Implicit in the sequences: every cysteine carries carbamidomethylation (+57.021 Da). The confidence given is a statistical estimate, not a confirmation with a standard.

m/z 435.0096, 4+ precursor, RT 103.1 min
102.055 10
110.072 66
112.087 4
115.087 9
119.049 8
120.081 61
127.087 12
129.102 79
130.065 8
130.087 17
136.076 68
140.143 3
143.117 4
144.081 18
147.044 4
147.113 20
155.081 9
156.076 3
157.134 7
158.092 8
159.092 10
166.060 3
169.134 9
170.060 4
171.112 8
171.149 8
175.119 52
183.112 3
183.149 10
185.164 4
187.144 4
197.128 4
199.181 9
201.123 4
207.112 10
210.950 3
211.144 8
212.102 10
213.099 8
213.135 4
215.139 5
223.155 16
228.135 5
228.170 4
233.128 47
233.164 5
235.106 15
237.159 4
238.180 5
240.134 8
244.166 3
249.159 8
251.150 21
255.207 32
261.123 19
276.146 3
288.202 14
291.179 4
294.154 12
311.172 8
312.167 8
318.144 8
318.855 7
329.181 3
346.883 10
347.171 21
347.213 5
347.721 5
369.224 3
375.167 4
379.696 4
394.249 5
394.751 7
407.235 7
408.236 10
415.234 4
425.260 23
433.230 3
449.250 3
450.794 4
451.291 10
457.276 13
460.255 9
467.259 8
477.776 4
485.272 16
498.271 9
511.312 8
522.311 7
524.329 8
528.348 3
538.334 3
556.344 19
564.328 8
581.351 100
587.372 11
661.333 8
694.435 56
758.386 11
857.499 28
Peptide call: VKLGSALGGPYLGVHLR
Assignment confidence: near certain, 99%
Precursor error: -0.2 ppm | Measured neutral mass: 1736.009 Da
Assignments:
110.072 → imm H
112.087 → imm R-NH3
136.076 → imm Y
158.092 → y(1)-NH3
175.119 → y(1)
211.144 → b(2)-NH3
212.102 → int(GGP)
213.135 → y(3)++
228.135 → int(LGG)
228.170 → b(2)
288.202 → y(2)
291.179 → y(5)++
294.154 → int(GVH)
318.144 → int(GPY)
318.855 → y(8)+++
329.181 → int(LGSA)
347.721 → y(6)++
375.167 → int(GGPY)
408.236 → y(3)-NH3
425.260 → y(3)
477.776 → y(8)++
524.329 → y(4)
528.348 → a(6)
538.334 → b(6)-H2O
556.344 → b(6)
564.328 → y(5)-NH3
581.351 → y(5)
694.435 → y(6)
857.499 → y(7)

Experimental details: Taxonomy: Homo sapiens. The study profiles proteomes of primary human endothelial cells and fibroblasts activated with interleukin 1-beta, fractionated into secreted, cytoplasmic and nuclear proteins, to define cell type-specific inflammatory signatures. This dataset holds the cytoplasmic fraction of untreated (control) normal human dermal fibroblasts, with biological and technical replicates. Sample details: material: primary fibroblasts; treatment: untreated control; extract: cytoplasmic fraction; method: LC-MS/MS data-dependent, Q Exactive, label-free. Cleaved with trypsin. Fragmentation = HCD.